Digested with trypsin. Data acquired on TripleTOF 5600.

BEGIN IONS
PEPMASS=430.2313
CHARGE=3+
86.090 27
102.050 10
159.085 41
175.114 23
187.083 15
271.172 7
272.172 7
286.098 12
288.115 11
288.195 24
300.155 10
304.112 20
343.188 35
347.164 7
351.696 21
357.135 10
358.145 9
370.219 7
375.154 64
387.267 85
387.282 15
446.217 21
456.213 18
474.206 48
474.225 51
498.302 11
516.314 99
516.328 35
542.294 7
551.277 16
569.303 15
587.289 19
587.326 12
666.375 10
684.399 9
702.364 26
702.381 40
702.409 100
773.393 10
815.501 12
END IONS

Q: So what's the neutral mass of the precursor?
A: 1287.672 Da, the result of (m/z minus 1.00728) times 3.

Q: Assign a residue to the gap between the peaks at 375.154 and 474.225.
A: The distance between the peaks is 99.071, which fits the residue mass of valine (V), 99.068.

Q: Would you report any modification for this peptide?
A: No modification to report.

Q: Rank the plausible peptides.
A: SSEAVIWEVLR
How sure: 0.99

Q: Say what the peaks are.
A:
m/z 387.27: y3
m/z 516.31: y4
m/z 702.38: y5
m/z 351.70: y5++
m/z 304.11: b3
m/z 375.15: b4
m/z 474.23: b5
m/z 773.39: b7
m/z 271.17: y2-NH3
m/z 498.30: y4-H2O
m/z 343.19: y5-NH3++
m/z 286.10: b3-H2O
m/z 357.14: b4-H2O
m/z 456.21: b5-H2O
m/z 569.30: b6-H2O
m/z 300.16: int EAV

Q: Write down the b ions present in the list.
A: b3, b4, b5 and b7.

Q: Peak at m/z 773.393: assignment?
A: Peak at m/z 773.393, assigned b7: the first 7 residues (SSEAVIW), charge 1+.

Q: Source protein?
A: Melanoma-associated antigen D2 (MAGED2, Q9UNF1), residues 386 to 396.

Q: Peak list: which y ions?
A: y3, y4 and y5.